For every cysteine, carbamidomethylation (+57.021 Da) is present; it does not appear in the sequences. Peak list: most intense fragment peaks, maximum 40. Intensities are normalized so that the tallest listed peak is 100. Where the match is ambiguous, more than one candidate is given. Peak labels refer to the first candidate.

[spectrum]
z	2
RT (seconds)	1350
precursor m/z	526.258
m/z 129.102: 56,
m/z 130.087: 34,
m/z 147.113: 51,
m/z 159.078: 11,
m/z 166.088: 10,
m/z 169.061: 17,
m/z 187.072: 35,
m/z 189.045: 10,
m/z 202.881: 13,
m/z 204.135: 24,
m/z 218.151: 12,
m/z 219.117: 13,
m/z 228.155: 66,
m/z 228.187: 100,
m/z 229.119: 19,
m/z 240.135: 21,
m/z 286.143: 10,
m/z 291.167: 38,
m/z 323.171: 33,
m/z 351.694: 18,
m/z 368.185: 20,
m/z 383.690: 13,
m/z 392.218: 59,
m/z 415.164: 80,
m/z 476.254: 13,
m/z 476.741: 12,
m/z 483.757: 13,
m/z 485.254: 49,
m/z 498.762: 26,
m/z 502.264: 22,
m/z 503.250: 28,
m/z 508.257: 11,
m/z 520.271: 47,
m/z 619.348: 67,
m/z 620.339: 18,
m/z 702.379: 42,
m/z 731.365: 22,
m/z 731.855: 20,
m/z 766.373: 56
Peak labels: 147.113 [y1 +K], 204.135 [y2 +G], 291.167 [y3 +S], 392.218 [y4 +T], 520.271 [y5 +Q], 619.348 [y6 +V], 766.373 [y7 +M(+15.99)], 383.690 [y7^2+], 187.072 [b2 +EG], 286.143 [b3 +V], 129.102 [y1-H2O], 130.087 [y1-NH3], 502.264 [y5-H2O], 503.250 [y5-NH3], 702.379 [y7-CH4SO], 351.694 [y7-CH4SO^2+], 169.061 [b2-H2O], 415.164 [b4-H2O], 159.078 [a2]
Candidates, best first: {"EGVM(+15.99)VQTSGK": 0.99}
Elemental formula: C42H74N12O17S
Matched intensity: 59%
Precursor neutral mass: 1050.501 Da

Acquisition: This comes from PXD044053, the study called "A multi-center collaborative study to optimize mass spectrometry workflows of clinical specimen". Origin (species): Homo sapiens. Protease: trypsin. The spectra were recorded with HCD fragmentation.